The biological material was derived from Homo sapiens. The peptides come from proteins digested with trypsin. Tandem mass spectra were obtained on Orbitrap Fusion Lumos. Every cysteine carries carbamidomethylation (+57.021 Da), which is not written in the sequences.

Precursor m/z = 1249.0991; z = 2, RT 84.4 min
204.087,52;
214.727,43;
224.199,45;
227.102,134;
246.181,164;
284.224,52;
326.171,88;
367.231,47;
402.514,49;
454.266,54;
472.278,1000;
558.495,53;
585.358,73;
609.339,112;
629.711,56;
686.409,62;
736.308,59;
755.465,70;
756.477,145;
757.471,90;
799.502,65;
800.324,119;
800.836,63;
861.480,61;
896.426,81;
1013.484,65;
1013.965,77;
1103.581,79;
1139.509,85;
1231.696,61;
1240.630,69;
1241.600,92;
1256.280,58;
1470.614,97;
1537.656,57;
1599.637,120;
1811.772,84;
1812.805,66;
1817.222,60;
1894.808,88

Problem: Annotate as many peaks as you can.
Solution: {"b5": 472.278, "y2": 246.181, "internal-PE": 227.102, "b15": 1599.637, "b15^2+": 800.324, "b6": 609.339, "b14": 1470.614, "internal-PEV": 326.171, "b18-H2O": 1894.808, "b11": 1139.509, "b17": 1811.772, "b9": 896.426, "y5": 585.358, "b19^2+": 1013.484, "y7": 799.502, "y6": 686.409, "b5-H2O": 454.266}

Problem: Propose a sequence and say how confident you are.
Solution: ALSSLHGDDQDSEDEVLTIPEVK (99%)